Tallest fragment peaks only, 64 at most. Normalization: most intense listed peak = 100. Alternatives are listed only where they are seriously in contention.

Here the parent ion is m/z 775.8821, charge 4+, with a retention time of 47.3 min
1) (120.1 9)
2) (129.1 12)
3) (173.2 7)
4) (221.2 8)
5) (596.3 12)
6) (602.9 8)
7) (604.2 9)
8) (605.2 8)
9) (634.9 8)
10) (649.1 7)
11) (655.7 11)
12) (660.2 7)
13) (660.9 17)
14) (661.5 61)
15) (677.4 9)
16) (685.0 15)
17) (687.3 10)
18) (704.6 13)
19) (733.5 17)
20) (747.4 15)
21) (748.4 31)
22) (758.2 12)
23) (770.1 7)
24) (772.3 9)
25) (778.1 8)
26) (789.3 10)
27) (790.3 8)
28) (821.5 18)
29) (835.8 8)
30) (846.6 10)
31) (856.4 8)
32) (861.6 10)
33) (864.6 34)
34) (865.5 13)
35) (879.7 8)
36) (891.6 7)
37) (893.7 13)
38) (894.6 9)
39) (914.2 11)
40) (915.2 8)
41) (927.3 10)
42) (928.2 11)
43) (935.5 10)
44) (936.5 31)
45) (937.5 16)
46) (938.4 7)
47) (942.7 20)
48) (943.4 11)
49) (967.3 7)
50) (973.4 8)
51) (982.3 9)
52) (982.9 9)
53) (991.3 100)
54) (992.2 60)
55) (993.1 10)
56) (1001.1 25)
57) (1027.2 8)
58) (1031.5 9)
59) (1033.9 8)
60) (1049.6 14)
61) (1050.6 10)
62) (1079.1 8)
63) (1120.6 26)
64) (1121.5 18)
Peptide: KLSENTDFLAPGVSSFTDSNQ[+0.9840]QESITKR
Match probability: 0.45
Alternative assignments: KLSEN[+0.9840]TDFLAPGVSSFTDSNQQESITKR (0.30); KLSENTDFLAPGVSSFTDSN[+0.9840]QQESITKR (0.10); KLSENTDFLAPGVSSFTDSNQQ[+0.9840]ESITKR (0.05)
Same sequence; the site is what is uncertain.
Organism: Homo sapiens
Neutral mass: 3099.499 Da
Annotation, assuming the first:
1) (120.1 9) [immonium F]
2) (129.1 12) [?]
3) (173.2 7) [?]
4) (221.2 8) [?]
5) (596.3 12) [y10^2]
6) (602.9 8) [?]
7) (604.2 9) [y5]
8) (605.2 8) [?]
9) (634.9 8) [?]
10) (649.1 7) [?]
11) (655.7 11) [?]
12) (660.2 7) [?]
13) (660.9 17) [?]
14) (661.5 61) [y18^3]
15) (677.4 9) [?]
16) (685.0 15) [?]
17) (687.3 10) [?]
18) (704.6 13) [y12^2]
19) (733.5 17) [y6]
20) (747.4 15) [?]
21) (748.4 31) [?]
22) (758.2 12) [?]
23) (770.1 7) [?]
24) (772.3 9) [?]
25) (778.1 8) [y13^2]
26) (789.3 10) [?]
27) (790.3 8) [?]
28) (821.5 18) [y14^2]
29) (835.8 8) [?]
30) (846.6 10) [?]
31) (856.4 8) [?]
32) (861.6 10) [y7]
33) (864.6 34) [y15^2]
34) (865.5 13) [?]
35) (879.7 8) [?]
36) (891.6 7) [?]
37) (893.7 13) [?]
38) (894.6 9) [?]
39) (914.2 11) [?]
40) (915.2 8) [?]
41) (927.3 10) [?]
42) (928.2 11) [?]
43) (935.5 10) [b8]
44) (936.5 31) [?]
45) (937.5 16) [?]
46) (938.4 7) [?]
47) (942.7 20) [?]
48) (943.4 11) [y17^2]
49) (967.3 7) [?]
50) (973.4 8) [y8-NH3]
51) (982.3 9) [?]
52) (982.9 9) [?]
53) (991.3 100) [y18^2]
54) (992.2 60) [?]
55) (993.1 10) [?]
56) (1001.1 25) [?]
57) (1027.2 8) [y19^2]
58) (1031.5 9) [b9-NH3]
59) (1033.9 8) [?]
60) (1049.6 14) [?]
61) (1050.6 10) [?]
62) (1079.1 8) [?]
63) (1120.6 26) [b21^2]
64) (1121.5 18) [?]

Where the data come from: Species: Homo sapiens. The study asks whether pregnancy-related proteins in cerebrospinal fluid are associated with preeclampsia. CSF collected at spinal anesthesia from preeclamptic women, normotensive pregnant women and non-pregnant women was compared by label-free proteomics. Conditions of this sample: material: cerebrospinal fluid. Peptides were produced with trypsin as the protease. Acquired on Orbitrap Fusion Lumos with HCD. Fragment tolerance: 0.5 m/z.